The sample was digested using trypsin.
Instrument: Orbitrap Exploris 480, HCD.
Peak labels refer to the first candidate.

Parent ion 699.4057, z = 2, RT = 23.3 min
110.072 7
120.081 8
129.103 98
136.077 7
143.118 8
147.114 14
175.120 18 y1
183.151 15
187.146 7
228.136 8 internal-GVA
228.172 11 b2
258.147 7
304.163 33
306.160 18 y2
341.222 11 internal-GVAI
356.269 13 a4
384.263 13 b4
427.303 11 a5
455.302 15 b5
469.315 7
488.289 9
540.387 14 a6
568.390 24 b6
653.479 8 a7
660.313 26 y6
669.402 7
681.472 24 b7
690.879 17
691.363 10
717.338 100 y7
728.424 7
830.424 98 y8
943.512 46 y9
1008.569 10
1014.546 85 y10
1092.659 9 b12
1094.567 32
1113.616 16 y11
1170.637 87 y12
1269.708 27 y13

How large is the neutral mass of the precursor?
1396.797 Da, found by subtracting 1.00728 from the m/z and multiplying the difference by 2.

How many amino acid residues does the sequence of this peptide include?
Number of residues: 14.

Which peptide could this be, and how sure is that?
KVGVAIIGPAGEMR 99%

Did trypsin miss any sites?
Yes, 1: after K1.

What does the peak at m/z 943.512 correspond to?
The peak at m/z 943.512 is the ion y9, which here means the last 9 residues (IIGPAGEMR), charge 1+.

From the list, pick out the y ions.
y1, y2, y6, y7, y8, y9, y10, y11, y12 and y13.